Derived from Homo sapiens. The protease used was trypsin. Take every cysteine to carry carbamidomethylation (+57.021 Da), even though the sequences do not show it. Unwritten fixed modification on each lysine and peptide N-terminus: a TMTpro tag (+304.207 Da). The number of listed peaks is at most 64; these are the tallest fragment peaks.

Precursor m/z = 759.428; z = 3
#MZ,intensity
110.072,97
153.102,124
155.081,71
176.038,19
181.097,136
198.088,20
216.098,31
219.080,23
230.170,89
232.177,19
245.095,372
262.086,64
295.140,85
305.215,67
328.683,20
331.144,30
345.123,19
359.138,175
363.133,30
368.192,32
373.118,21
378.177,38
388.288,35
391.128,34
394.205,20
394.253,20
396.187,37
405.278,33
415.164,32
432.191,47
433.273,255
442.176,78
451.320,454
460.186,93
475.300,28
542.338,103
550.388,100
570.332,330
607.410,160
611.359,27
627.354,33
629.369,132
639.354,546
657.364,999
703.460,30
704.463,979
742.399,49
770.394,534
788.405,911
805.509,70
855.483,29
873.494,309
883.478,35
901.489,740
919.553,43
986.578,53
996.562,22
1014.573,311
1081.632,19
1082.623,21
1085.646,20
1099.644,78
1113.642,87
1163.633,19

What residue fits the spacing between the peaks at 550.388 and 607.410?
A gap of 57.022 fits glycine (G), residue mass 57.021.

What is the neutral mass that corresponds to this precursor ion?
2275.262 Da, found by subtracting 1.00728 from the m/z and multiplying the difference by 3.

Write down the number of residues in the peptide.
Length: 15 residues.

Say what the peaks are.
mz,ion
451.320,y1 +K
550.388,y2 +V
607.410,y3 +G
704.463,y4 +P
805.509,y5 +T
919.553,y6 +N
1163.633,y8 +PM(ox)
433.273,b1 +Q
570.332,b2 +H
657.364,b3 +S
788.405,b4 +M
901.489,b5 +I
1014.573,b6 +L
1113.642,b7 +V
394.253,y5-18^2
1099.644,y8-64
639.354,b3-18
770.394,b4-18
883.478,b5-18
996.562,b6-18
405.278,a1
542.338,a2
629.369,a3
873.494,a5
986.578,a6
1085.646,a7
155.081,internal-PG
198.088,internal-NT-18
216.098,internal-NT
219.080,internal-SM
245.095,internal-PM(ox)
262.086,internal-M(ox)N
345.123,internal-M(ox)NT-18
359.138,internal-PM(ox)N
363.133,internal-M(ox)NT
460.186,internal-PM(ox)NT
110.072,immonium H
305.215,tag ion

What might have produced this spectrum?
QHSMILVPM(ox)NTPGVK (0.99)